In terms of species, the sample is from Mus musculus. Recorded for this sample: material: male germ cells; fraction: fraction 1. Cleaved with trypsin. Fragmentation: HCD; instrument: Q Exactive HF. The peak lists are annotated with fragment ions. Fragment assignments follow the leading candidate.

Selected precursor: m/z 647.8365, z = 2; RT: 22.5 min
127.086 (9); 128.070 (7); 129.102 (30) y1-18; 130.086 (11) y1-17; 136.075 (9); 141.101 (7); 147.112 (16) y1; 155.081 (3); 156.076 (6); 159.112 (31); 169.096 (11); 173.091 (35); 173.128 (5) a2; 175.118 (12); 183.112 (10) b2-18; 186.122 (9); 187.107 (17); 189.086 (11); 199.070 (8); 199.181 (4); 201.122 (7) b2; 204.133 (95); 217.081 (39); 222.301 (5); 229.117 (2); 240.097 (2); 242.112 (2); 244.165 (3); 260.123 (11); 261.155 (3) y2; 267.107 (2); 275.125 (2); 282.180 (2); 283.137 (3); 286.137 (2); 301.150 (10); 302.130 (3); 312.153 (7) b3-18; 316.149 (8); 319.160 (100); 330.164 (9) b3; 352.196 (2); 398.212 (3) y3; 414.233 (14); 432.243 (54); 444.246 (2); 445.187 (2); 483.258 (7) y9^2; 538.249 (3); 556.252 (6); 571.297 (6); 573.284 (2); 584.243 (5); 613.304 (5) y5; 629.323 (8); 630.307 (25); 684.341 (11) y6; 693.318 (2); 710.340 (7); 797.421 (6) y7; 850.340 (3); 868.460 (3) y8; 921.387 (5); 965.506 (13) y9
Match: LSEPAIATNHNK
Probability: 0.99
Molecular formula: C55H91N17O19 | Calculated mass: 1293.6677 Da | Matched intensity: 19% | Bonds covered: 9 of 11 | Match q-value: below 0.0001 | Protein: Ubiquitin carboxyl-terminal hydrolase 34 (Usp34, Q6ZQ93) | Taxon: Mus musculus | Residues whose order the peaks leave open: L1-S2, T8-N9